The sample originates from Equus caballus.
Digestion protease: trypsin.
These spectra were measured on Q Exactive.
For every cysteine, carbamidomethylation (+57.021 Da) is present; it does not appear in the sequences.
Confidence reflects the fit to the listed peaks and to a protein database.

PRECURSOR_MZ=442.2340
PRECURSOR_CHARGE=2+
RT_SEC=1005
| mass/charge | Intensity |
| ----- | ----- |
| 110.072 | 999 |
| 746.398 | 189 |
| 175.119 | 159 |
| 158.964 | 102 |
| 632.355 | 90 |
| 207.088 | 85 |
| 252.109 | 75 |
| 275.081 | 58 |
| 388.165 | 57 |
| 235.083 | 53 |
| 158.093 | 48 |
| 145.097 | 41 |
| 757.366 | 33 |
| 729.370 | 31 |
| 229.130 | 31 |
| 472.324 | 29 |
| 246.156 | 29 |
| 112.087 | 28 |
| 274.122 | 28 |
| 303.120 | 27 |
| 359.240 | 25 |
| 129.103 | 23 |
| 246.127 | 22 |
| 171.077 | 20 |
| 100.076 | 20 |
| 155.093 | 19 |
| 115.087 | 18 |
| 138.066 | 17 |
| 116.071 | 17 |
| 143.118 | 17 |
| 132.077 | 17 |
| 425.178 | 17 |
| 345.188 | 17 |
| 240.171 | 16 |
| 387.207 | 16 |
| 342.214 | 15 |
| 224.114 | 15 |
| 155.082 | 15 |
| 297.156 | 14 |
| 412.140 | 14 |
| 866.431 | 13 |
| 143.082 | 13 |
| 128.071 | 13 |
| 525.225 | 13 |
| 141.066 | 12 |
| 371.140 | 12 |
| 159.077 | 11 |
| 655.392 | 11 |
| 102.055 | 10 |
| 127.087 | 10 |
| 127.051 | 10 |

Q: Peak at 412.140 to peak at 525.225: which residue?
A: The two peaks differ by 113.085; this matches leucine or isoleucine (L/I), residue mass 113.084.

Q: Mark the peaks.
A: 175.119 is y1 +R, 246.156 is y2 +A, 359.240 is y3 +L, 472.324 is y4 +L, 632.355 is y5 +C, 746.398 is y6 +N, 252.109 is b2 +HN, 412.140 is b3 +C, 525.225 is b4 +L, 158.093 is y1-NH3, 229.130 is y2-NH3, 342.214 is y3-NH3, 729.370 is y6-NH3, 235.083 is b2-NH3, 224.114 is a2, 246.127 is internal CL-CO, 274.122 is internal CL, 275.081 is internal NC, 387.207 is internal CLL, 388.165 is internal NCL, 110.072 is H immonium, 112.087 is R-NH3 immonium

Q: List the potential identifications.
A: HNCLLAR
Confidence: 0.99
Other possibilities: none close

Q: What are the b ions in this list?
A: b2, b3 and b4.